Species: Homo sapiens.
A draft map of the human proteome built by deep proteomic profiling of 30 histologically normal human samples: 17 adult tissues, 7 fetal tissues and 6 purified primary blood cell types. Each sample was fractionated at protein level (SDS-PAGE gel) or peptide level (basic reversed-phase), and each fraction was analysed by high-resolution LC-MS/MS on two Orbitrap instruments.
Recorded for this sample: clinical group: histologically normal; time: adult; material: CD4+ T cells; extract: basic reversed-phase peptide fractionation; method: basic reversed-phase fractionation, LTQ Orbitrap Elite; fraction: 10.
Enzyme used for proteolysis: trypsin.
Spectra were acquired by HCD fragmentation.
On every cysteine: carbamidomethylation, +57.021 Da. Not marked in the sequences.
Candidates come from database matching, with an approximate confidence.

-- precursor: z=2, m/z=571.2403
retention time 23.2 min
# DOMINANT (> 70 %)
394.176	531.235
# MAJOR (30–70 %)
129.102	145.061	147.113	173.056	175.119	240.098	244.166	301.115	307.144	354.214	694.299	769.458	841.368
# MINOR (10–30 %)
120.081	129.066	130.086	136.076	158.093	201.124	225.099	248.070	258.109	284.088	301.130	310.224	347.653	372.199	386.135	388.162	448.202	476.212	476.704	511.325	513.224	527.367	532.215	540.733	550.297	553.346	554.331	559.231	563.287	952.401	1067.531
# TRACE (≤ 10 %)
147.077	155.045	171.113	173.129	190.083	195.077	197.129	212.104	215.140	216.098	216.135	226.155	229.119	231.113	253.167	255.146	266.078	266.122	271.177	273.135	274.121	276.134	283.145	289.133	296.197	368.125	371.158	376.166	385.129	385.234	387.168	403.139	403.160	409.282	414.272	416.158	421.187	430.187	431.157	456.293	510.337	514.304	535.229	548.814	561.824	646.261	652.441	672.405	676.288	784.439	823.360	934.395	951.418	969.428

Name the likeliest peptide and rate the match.
- [Carbamyl]-EQFYHSCK (prob. 99%)

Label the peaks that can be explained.
120.081 F immonium, 129.102 y1-H2O, 130.086 y1-NH3, 136.076 Y immonium, 145.061 a1, 147.113 y1, 173.056 b1, 225.099 int(HS), 248.070 int(SC), 266.122 y4++, 273.135 int(YH-CO), 276.134 int(QF), 284.088 b2-NH3, 289.133 y2-H2O, 301.115 b2, 301.130 int(YH), 307.144 y2, 347.653 y5++, 376.166 y3-H2O, 385.129 int(HSC), 388.162 int(YHS), 394.176 y3, 421.187 y6++, 431.157 b3-NH3, 448.202 int(FYH), 476.212 y7-H2O++, 476.704 y7-NH3++, 513.224 y4-H2O, 531.235 y4, 535.229 int(FYHS), 676.288 y5-H2O, 694.299 y5, 823.360 y6-H2O, 841.368 y6, 951.418 y7-H2O, 952.401 y7-NH3, 969.428 y7

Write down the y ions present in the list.
y1, y2, y3, y4, y5, y6 and y7.

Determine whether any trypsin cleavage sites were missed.
Zero.